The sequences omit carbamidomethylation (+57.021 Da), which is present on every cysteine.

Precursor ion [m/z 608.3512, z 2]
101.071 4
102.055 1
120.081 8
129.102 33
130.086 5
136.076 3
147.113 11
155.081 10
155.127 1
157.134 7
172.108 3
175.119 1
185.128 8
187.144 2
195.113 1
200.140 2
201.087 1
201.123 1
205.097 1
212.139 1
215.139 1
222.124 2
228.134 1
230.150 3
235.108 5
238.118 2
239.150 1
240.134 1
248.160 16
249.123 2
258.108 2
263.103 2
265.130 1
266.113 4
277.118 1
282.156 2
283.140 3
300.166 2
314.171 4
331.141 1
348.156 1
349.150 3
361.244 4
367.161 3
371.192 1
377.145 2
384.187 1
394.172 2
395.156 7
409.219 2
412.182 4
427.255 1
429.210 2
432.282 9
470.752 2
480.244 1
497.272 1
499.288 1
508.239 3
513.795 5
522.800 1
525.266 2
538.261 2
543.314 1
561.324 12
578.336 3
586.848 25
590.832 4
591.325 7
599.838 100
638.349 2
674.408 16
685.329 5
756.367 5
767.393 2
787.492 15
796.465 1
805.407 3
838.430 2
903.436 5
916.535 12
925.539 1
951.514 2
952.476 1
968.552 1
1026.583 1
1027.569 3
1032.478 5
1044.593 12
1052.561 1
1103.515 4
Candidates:
1. (carb)-KQELLEALTK - confident
From protein: X-ray repair cross-complementing protein 6 (XRCC6, P12956)
Location: 596-605
Neutral mass: 1214.688 Da
Marked peaks: 101.071 -> Imm-Q; 102.055 -> Imm-E; 129.102 -> y1-H2O; 130.086 -> y1-NH3; 147.113 -> y1; 157.134 -> internal AL-CO; 172.108 -> b1; 185.128 -> internal AL; 187.144 -> internal LT-CO; 201.087 -> internal EA; 215.139 -> internal LT; 230.150 -> y2-H2O; 248.160 -> y2; 258.108 -> internal QE; 282.156 -> b2-H2O; 283.140 -> b2-NH3; 300.166 -> b2; 314.171 -> internal LEA; 361.244 -> y3; 371.192 -> internal QEL; 412.182 -> b3-NH3; 427.255 -> internal LLEA; 429.210 -> b3; 432.282 -> y4; 513.795 -> y9-H2O(2+); 522.800 -> y9(2+); 525.266 -> b4-NH3; 543.314 -> y5-H2O; 561.324 -> y5; 599.838 -> prec-NH3(2+); 638.349 -> b5-NH3; 674.408 -> y6; 767.393 -> b6-NH3; 787.492 -> y7; 838.430 -> b7-NH3; 916.535 -> y8; 951.514 -> b8-NH3; 1026.583 -> y9-H2O; 1027.569 -> y9-NH3; 1044.593 -> y9; 1052.561 -> b9-NH3

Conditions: Sample origin: Homo sapiens. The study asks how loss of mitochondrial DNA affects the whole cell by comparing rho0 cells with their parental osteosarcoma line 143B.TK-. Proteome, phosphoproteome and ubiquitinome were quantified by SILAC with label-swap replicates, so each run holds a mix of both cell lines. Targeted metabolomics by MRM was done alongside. Sample details: material: cells; strain: 143B.TK- and its rho0 derivative (mixed); method: SILAC labelling, Q Exactive; silac mix: rho0 cells versus parental 143B.TK- cells. The sample was digested using trypsin. Fragmented using HCD.